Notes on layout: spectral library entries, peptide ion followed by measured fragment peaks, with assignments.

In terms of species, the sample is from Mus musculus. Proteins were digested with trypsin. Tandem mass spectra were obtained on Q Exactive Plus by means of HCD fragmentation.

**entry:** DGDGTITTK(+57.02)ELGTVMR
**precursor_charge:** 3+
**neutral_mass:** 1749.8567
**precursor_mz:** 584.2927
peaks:
127.050 0.17
129.102 0.55
130.086 0.13
136.076 0.29
141.102 0.13
145.061 0.33 "a2"
147.113 0.13
158.092 0.09 "y1-17"
159.076 0.08 "int(GT)"
169.097 0.17
171.113 0.10 "int(LG)"
173.056 0.49 "b2"
173.128 0.10 "int(TV-28)"
175.119 0.45 "y1"
183.149 0.10
185.092 0.12
186.124 0.20
187.144 0.22 "int(TI-28)"
197.128 0.10 "int(TI-18)"
198.087 0.14
201.123 0.22 "int(TV)"
213.087 0.09
215.139 0.17 "int(TI)"
216.097 0.10
226.155 0.09
228.170 0.12
254.150 0.17
256.092 0.10
270.071 0.09 "b3-18"
270.144 0.14
274.100 0.08
288.083 0.18 "b3"
295.103 0.10
298.141 0.10
306.160 0.12 "y2"
316.152 0.08
355.162 0.08
405.227 0.10 "y3"
410.131 0.10
428.141 0.19 "b5-18"
486.255 0.09
495.773 0.24 "y8^2+"
506.277 0.13 "y4"
537.292 0.09 "y9-18^2+"
546.296 0.22 "y9^2+"
563.297 1.00 "y5"
566.306 0.08
578.303 0.10
596.821 0.54 "y10^2+"
630.346 0.10
653.365 0.23 "y11^2+"
676.381 0.62 "y6"
723.404 0.11
732.397 0.14 "y13^2+"
738.334 0.16
787.413 0.10 "y7-18"
805.423 0.77 "y7"
809.372 0.12
911.464 0.09
990.539 0.31 "y8"
997.543 0.08
998.546 0.09
1091.587 0.28 "y9"
1192.635 0.33 "y10"
Probability correct: 0.90

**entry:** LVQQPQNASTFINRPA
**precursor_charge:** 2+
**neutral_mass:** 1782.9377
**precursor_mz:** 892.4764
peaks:
128.081 0.03
129.066 0.05
129.102 0.03
136.075 0.04
146.092 0.12
146.176 0.02
146.189 0.05
146.288 0.02
146.300 0.05
147.112 0.02
175.119 0.05
185.165 0.18 "a2"
187.107 0.04 "y2"
212.103 0.02
213.159 0.14 "b2"
226.118 0.09 "int(QP)"
228.134 0.06 "int(VQ)"
239.113 0.14
240.097 0.16
257.124 0.22 "int(QQ)"
337.149 0.01
340.161 0.04 "int(PQN)"
341.218 0.23 "b3"
343.208 0.04 "y3"
356.193 0.03 "int(VQQ)"
358.245 0.07
384.188 0.03
411.200 0.05 "int(PQNA)"
457.251 0.11 "y4"
469.276 0.06 "b4"
522.232 0.04
570.337 0.09 "y5"
649.831 0.04 "y12-17^2+"
650.326 0.05
651.295 0.01
656.336 0.02
658.341 0.11 "y12^2+"
665.347 0.01
696.888 0.09
713.367 0.07 "y13-18^2+"
713.863 0.09 "y13-17^2+"
717.406 0.09 "y6"
768.890 0.03
777.396 0.06 "y14-18^2+"
818.447 0.08 "y7"
902.480 0.05
905.482 0.22 "y8"
945.490 0.01
976.520 0.12 "y9"
1090.561 0.13 "y10"
1129.575 0.03
1201.616 0.01
1202.613 0.01
1218.617 0.06 "y11"
1221.589 0.01
1229.593 0.01
1298.649 0.07 "y12-17"
1315.339 0.01
1315.674 1.00 "y12"
1426.698 0.05 "y13-17"
1443.733 0.12 "y13"
1445.716 0.01
1571.792 0.02 "y14"
1572.797 0.03 "y14 13C"
Probability correct: 0.99